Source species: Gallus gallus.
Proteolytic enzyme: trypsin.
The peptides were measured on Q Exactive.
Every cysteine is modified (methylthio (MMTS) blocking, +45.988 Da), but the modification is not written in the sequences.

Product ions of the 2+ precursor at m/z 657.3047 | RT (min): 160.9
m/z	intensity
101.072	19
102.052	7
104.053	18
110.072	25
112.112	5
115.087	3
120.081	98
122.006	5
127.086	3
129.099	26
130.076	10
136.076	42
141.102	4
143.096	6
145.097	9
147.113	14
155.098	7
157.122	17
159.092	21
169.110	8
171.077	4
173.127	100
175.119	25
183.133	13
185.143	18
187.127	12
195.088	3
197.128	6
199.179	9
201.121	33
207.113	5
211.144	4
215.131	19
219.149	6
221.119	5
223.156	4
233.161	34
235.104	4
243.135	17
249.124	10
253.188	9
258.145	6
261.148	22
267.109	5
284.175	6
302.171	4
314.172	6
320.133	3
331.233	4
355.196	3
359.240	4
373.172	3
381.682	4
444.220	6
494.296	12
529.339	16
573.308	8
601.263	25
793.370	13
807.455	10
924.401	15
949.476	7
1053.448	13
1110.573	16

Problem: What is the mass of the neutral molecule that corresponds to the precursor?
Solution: Subtract 1.00728 from the m/z and multiply the result by 2: 1312.595 Da.

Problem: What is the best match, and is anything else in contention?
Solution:
  FLEMCDGLLAR (prob. 99%)

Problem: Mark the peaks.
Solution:
ion	m/z
M immonium	104.05
F immonium	120.08
y1	175.12
a2	233.16
y6-NH3^2	314.17
y3	359.24
y5	529.34
y7	793.37
y8	924.40
y9	1053.45
Further peaks fit a co-eluting peptide: TVTAMDVVYALK, charge 2, m/z 655.86; its peaks: y1 147.11, b2 201.12, b3 302.17, y3 331.23, y4 494.30, y7 807.46